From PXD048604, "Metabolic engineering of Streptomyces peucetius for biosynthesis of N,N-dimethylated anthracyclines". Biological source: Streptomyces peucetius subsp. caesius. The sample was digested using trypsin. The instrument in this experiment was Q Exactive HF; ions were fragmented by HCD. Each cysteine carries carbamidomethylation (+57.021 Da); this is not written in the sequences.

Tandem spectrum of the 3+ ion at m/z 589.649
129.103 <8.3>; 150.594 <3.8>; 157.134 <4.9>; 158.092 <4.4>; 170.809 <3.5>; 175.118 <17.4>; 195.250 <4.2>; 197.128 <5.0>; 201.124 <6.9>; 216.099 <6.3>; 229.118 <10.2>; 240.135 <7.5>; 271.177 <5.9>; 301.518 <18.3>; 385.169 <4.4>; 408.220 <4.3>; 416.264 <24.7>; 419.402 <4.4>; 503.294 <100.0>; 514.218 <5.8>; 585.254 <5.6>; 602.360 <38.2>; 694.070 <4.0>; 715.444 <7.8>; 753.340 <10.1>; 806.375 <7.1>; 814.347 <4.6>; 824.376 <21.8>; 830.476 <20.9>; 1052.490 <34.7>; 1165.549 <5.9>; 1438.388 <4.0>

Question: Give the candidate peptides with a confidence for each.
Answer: [Gln->pyro-Glu]-QKPASEEAIDLVSGALR, firm

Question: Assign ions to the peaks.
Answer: 175.118 (y1); 416.264 (y4); 503.294 (y5); 602.360 (y6); 715.444 (y7); 830.476 (y8); 240.135 (b2); 408.220 (b4); 753.340 (b7); 824.376 (b8); 1052.490 (b10); 158.092 (y1-NH3); 271.177 (y2-NH3); 806.375 (b8-H2O); 201.124 (internal ID-CO); 216.099 (internal SGA); 229.118 (internal ID); 385.169 (internal PASE); 585.254 (internal PASEEA)

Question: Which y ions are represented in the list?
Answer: y1, y4, y5, y6, y7 and y8.